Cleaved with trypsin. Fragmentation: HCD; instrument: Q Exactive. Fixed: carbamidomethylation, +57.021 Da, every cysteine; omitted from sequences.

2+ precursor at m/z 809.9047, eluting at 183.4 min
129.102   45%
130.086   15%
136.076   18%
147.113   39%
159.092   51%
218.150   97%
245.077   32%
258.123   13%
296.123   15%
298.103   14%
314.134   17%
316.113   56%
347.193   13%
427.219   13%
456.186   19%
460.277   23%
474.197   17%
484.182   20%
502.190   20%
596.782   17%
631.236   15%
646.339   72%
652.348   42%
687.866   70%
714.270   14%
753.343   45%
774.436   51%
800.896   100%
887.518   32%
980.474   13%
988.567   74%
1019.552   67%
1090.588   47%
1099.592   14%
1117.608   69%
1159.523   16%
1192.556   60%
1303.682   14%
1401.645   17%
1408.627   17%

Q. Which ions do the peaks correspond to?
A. {"y1+ +K": 147.113, "y2+ +A": 218.150, "y3+ +E": 347.193, "y4+ +L": 460.277, "y6+ +GE": 646.339, "y7+ +K": 774.436, "y8+ +L": 887.518, "y9+ +T": 988.567, "y10+ +E": 1117.608, "y11+ +W": 1303.682, "y11++": 652.348, "y12++ +A": 687.866, "b2+ +ED": 245.077, "b3+ +A": 316.113, "b4+ +W": 502.190, "b5+ +E": 631.236, "b10+": 1159.523, "b12+ +LE": 1401.645, "y1-H2O+": 129.102, "y1-NH3+": 130.086, "y10-H2O+": 1099.592, "b3-H2O+": 298.103, "b4-H2O+": 484.182, "b6-H2O+": 714.270, "a4+": 474.197, "prec-H2O++": 800.896, "int AW": 258.123, "W immonium": 159.092}

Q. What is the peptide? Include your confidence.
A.
- EDAWETLKGELEAK | 0.99

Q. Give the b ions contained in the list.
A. b2, b3, b4, b5, b10 and b12.